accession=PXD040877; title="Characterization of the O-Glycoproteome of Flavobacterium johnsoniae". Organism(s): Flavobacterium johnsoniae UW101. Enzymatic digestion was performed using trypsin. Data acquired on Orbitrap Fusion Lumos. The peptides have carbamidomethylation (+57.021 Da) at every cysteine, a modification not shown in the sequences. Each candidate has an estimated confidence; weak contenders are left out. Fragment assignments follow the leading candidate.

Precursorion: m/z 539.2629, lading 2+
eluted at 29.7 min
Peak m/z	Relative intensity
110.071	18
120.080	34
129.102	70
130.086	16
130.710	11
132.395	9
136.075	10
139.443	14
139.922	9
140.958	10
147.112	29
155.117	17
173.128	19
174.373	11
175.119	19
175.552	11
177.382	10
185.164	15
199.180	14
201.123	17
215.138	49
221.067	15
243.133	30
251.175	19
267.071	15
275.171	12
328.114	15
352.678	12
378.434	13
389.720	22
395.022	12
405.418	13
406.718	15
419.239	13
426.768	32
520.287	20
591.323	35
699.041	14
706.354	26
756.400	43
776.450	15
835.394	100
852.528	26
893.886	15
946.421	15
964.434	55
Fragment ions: y1 at 175.119, y3 at 419.239, y4 at 520.287, y5 at 591.323, y6 at 706.354, y7 at 835.394, y8 at 964.434, b2 at 243.133, y8-18 at 946.421, a2 at 215.138, imm. F at 120.080
Assignment: IEEDATFPR [0.99]
Mods: none | Monoisotopic mass: 1076.5138 Da | Precursor mass error: -2.4 ppm | Bond coverage: 7 of 8 | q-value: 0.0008 | Protein match: Hypothetical lipoprotein (Fjoh_3680, A5FDN1)